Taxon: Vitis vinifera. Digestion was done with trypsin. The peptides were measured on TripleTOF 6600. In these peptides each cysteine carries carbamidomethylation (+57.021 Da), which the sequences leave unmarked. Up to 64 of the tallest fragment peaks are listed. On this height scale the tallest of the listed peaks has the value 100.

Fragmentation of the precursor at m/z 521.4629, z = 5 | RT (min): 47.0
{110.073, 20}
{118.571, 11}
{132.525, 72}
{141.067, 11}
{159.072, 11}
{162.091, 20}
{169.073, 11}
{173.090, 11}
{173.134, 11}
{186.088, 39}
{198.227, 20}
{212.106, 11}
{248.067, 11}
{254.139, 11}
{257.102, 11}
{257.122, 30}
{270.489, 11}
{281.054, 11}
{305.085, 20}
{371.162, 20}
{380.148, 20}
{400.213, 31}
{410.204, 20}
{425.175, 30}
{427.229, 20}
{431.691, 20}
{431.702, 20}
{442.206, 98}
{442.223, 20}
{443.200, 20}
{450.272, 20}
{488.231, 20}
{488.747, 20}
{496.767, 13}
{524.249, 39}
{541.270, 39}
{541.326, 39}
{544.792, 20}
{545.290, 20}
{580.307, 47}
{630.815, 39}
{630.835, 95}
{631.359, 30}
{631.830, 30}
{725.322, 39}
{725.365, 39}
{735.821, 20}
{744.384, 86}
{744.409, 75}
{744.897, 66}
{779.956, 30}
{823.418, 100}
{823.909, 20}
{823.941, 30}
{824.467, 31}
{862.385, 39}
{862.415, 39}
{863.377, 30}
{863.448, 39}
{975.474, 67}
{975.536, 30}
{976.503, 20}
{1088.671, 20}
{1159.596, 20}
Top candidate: NAANAVLSGCSAGGLTAILHCDKFR (prob. 99%)
Molecular formula: C109H179N35O35S2 | Bond coverage: 14 of 24 | Precursor neutral mass: 2602.278 Da | Stretches of unproven order: N1-A2, L7-C10, S11-A12, G13-L15, C21-D22, K23-R25
Labelled peaks: 110.073 is immonium H, 141.067 is internal SA-H2O, 159.072 is internal SA, 173.090 is internal TA, 186.088 is b_2+, 248.067 is internal CS, 257.122 is b_3+, 305.085 is internal SGC, 371.162 is b_4+, 425.175 is b_5-NH3+, 431.702 is y_6++, 442.206 is b_5+, 450.272 is y_3+, 488.231 is y_7++, 524.249 is b_6-NH3+, 541.270 is b_6+, 544.792 is y_8++, 545.290 is y_8++ M+1, 580.307 is y_9++, 630.835 is y_10++, 725.322 is y_5+, 744.384 is y_13++, 744.897 is y_13++ M+1, 823.418 is y_15++, 823.909 is y_15++ M+1, 862.385 is y_6+, 863.377 is y_6+ M+1, 975.474 is y_7+, 1159.596 is y_9+